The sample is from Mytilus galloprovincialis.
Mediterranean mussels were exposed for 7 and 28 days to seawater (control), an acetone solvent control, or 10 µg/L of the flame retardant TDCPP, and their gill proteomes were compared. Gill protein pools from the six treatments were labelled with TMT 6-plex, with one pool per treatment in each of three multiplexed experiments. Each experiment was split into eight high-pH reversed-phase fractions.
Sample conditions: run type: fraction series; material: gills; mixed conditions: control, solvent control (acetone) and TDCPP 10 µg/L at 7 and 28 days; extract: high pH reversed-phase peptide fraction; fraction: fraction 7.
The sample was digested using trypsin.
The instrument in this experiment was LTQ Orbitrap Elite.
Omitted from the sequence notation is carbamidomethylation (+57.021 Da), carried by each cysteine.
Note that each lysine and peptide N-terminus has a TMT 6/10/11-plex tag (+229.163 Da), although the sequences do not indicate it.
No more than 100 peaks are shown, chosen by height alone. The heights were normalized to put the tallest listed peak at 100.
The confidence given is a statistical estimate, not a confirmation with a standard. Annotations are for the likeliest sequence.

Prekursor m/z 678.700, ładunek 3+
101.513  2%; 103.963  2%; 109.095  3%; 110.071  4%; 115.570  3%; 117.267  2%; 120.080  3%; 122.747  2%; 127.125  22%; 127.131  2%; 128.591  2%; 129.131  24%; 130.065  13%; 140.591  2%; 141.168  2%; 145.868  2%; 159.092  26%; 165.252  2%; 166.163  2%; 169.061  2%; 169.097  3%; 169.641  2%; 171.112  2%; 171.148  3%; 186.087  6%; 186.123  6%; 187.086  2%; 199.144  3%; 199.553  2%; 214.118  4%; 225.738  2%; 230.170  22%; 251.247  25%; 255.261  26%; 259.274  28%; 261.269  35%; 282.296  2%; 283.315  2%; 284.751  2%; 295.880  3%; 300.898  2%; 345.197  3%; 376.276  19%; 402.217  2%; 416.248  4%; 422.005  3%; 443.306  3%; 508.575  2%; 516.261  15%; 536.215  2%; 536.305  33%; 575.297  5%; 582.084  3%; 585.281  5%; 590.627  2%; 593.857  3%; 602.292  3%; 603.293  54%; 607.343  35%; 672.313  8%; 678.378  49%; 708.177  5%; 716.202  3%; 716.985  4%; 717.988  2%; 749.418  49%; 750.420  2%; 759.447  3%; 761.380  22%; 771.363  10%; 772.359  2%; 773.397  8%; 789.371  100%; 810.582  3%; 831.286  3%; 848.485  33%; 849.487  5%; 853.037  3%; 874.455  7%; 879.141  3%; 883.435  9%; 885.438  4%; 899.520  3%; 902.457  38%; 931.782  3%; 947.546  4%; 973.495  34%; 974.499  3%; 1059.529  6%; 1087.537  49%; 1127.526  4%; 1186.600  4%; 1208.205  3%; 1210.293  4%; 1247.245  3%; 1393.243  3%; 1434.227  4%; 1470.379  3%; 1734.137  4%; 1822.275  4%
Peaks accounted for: 376.276 [y1], 536.305 [y2], 607.343 [y3], 749.418 [y5], 848.485 [y6], 947.546 [y7], 345.197 [b1], 402.217 [b2], 516.261 [b3], 603.293 [b4], 789.371 [b5], 902.457 [b6], 973.495 [b7], 1087.537 [b8], 1186.600 [b9], 585.281 [b4-H2O], 771.363 [b5-H2O], 885.438 [b6-NH3], 575.297 [a4], 761.380 [a5], 171.112 [internal VA], 171.148 [internal VV-CO], 186.087 [internal AN], 186.123 [internal NV-CO], 199.144 [internal VV], 214.118 [internal NV], 159.092 [imm(W)], 230.170 [intact tag], 127.125 [reporter], 127.131 [reporter], 129.131 [reporter], 750.420 [y5 13C], 849.487 [y6 13C], 974.499 [b7 13C]
Peptide: DGNSWIANVVAAACK
Assignment confidence: very strong, 99%
Mods: only the fixed ones
Formula: C83[13C]8H146N22[15N]2O26S
Calculated mass: 2033.0770 Da
Matched intensity: 64%
Measured neutral mass: 2033.078 Da
Residues whose order the peaks leave open: none